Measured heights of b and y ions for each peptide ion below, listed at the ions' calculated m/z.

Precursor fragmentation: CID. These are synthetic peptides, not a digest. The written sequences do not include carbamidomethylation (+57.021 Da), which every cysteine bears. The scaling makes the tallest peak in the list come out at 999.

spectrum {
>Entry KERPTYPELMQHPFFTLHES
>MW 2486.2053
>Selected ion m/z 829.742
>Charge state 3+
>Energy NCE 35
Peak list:
372.151,86 y3;
414.246,17 b3;
485.235,17 y4;
489.240,17 y8^2;
557.798,86 b9^2;
586.283,34 y5;
612.346,17 b5;
621.799,17 y10^2;
623.318,69 b10^2;
687.348,155 b11^2;
733.352,155 y6;
743.861,190 y12^2;
755.877,740 b12^2;
775.410,52 b6;
804.404,52 b13^2;
808.382,34 y13^2;
872.462,86 b7;
877.938,34 b14^2;
880.420,34 y7;
938.440,17 y15^2;
951.472,121 b15^2;
977.473,379 y8;
1001.505,138 b8;
1037.491,103 y17^2;
1058.538,999 b17^2;
1114.532,121 y9;
1115.541,121 y18^2;
1127.067,207 b18^2;
1180.062,17 y19^2;
1245.630,34 b10;
1373.631,69 y11
}

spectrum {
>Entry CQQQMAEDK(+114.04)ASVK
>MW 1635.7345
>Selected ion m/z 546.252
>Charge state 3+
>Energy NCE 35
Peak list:
167.110,20 y3^2;
202.629,60 y4^2;
246.181,130 y2;
289.096,280 b2;
323.698,190 y5^2;
333.213,290 y3;
381.211,250 y6^2;
404.250,529 y4;
417.155,420 b3;
445.733,180 y7^2;
481.251,779 y8^2;
546.771,60 y9^2;
610.801,200 y10^2;
617.253,160 b9^2;
646.388,350 y5;
652.772,130 b10^2;
674.830,390 y11^2;
676.254,649 b5;
696.288,619 b11^2;
738.859,80 y12^2;
745.822,390 b12^2;
747.291,320 b6;
761.415,999 y6;
876.334,160 b7;
890.458,579 y7;
961.495,210 y8;
991.361,130 b8;
1092.535,20 y9
}

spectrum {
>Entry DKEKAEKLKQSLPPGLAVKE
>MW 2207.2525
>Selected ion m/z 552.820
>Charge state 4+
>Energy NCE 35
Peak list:
276.155,20 y2;
357.213,40 y7^2;
375.224,30 y3;
405.740,999 y8^2;
415.224,10 b7^2;
422.919,10 y12^3;
429.242,10 b11^3;
446.261,90 y4;
466.937,450 b12^3;
471.766,10 b8^2;
499.287,879 b13^3;
501.267,20 b4;
503.312,10 y14^3;
531.638,160 b14^3;
535.814,40 b9^2;
559.345,20 y5;
569.827,10 y11^2;
588.340,160 b16^3;
599.843,10 b10^2;
612.019,140 b17^3;
616.366,90 y6;
633.874,30 y12^2;
643.359,30 b11^2;
645.042,80 b18^3;
655.717,20 y18^3;
687.740,90 b19^3;
698.416,40 y19^3;
699.901,949 b12^2;
701.346,240 b6;
713.419,310 y7;
748.428,40 b13^2;
754.464,10 y14^2;
810.472,140 y8;
825.465,50 b15^2;
882.007,20 b16^2;
917.525,30 b17^2;
918.551,10 y17^2;
967.060,40 b18^2
}

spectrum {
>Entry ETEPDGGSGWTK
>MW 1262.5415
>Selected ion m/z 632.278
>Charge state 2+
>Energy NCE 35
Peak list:
248.160,40 y2;
360.140,60 b3;
452.712,909 y9^2;
517.233,90 y10^2;
567.757,20 y11^2;
578.293,20 y5;
692.336,10 y7;
773.295,20 b8;
807.363,30 y8;
904.416,999 y9;
1033.458,60 y10
}

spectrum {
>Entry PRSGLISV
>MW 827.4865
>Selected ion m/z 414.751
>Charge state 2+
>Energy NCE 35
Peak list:
205.118,559 y2;
254.161,50 b2;
312.695,50 b6^2;
318.202,50 y3;
341.193,50 b3;
356.211,430 b7^2;
398.215,20 b4;
511.299,160 b5;
575.340,20 y6;
624.383,999 b6;
711.415,210 b7
}

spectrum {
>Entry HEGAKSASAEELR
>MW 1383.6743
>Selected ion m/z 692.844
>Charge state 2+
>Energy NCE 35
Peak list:
267.109,250 b2;
288.203,270 y2;
305.651,110 b6^2;
324.130,60 b3;
395.167,230 b4;
417.246,60 y3;
495.764,20 y9^2;
523.262,160 b5;
546.288,10 y4;
559.794,100 y11^2;
605.789,40 b12^2;
610.294,20 b6;
617.325,80 y5;
624.315,490 y12^2;
704.357,150 y6;
775.394,220 y7;
839.401,20 b9;
862.427,739 y8;
968.443,90 b10;
990.521,270 y9;
1061.559,180 y10;
1097.486,280 b11;
1118.580,999 y11;
1210.570,80 b12;
1247.623,110 y12
}

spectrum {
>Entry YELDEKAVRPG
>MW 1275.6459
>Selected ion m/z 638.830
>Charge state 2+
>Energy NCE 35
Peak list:
293.113,430 b2;
314.200,30 y6^2;
329.193,310 y3;
378.722,120 y7^2;
406.197,110 b3;
428.262,290 y4;
436.235,140 y8^2;
474.737,30 b8^2;
492.777,999 y9^2;
499.299,869 y5;
521.224,190 b4;
552.788,909 b9^2;
557.299,260 y10^2;
601.314,80 b10^2;
627.394,380 y6;
650.267,80 b5;
756.436,629 y7;
778.362,90 b6;
849.399,150 b7;
871.463,539 y8;
948.467,210 b8;
984.547,380 y9;
1104.568,220 b9;
1113.590,20 y10
}

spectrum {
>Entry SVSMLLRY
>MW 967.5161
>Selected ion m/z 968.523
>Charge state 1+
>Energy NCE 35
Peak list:
274.140,10 b3;
338.182,60 y2;
405.180,40 b4;
451.266,40 y3;
518.264,150 b5;
564.350,60 y4;
631.348,80 b6;
695.391,110 y5;
782.423,50 y6;
787.449,999 b7;
881.491,20 y7
}

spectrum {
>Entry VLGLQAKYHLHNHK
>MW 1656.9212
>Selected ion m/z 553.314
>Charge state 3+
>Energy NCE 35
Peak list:
213.160,70 b2;
270.181,40 b3;
284.172,20 y2;
355.732,30 b7^2;
383.265,20 b4;
398.215,20 y3;
474.744,110 y7^2;
505.793,30 b9^2;
511.324,20 b5;
535.274,100 y4;
538.791,30 y8^2;
562.335,20 b10^2;
574.310,50 y9^2;
630.864,60 b11^2;
638.339,70 y10^2;
648.358,30 y5;
687.886,20 b12^2;
694.881,20 y11^2;
723.392,999 y12^2;
756.415,140 b13^2;
779.934,100 y13^2;
785.417,20 y6
}

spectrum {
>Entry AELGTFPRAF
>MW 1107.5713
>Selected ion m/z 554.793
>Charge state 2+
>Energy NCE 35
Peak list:
166.086,20 y1;
201.087,260 b2;
237.123,20 y2;
314.171,190 b3;
369.700,20 y6^2;
371.193,90 b4;
393.224,50 y3;
436.735,50 b8^2;
454.753,959 y8^2;
472.240,360 b5;
490.277,999 y4;
519.274,30 y9^2;
619.309,360 b6;
637.346,569 y5;
716.361,20 b7;
738.393,250 y6;
795.415,659 y7;
872.462,40 b8;
908.499,360 y8;
943.500,50 b9
}

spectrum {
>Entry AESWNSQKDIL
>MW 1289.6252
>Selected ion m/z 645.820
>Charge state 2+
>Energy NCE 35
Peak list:
201.087,21 b2;
245.186,21 y2;
288.119,21 b3;
466.217,21 b8^2;
474.198,11 b4;
488.308,64 y4;
502.264,11 y8^2;
523.731,430 b9^2;
545.780,43 y9^2;
580.273,999 b10^2;
588.241,193 b5;
610.301,21 y10^2;
616.366,21 y5;
703.398,43 y6;
803.332,43 b7;
817.441,43 y7;
931.427,32 b8;
1003.521,21 y8;
1046.454,269 b9;
1090.553,32 y9;
1159.538,64 b10
}

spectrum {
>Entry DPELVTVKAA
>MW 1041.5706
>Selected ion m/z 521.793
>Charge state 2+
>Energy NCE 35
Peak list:
161.092,130 y2;
213.087,80 b2;
245.155,40 y5^2;
289.187,250 y3;
294.689,20 y6^2;
342.130,390 b3;
388.255,170 y4;
415.753,40 y8^2;
441.750,320 b8^2;
455.214,629 b4;
464.279,150 y9^2;
477.269,999 b9^2;
489.303,759 y5;
554.282,619 b5;
588.372,999 y6;
655.330,220 b6;
701.456,280 y7;
754.398,440 b7;
830.498,100 y8;
882.493,390 b8;
953.530,160 b9
}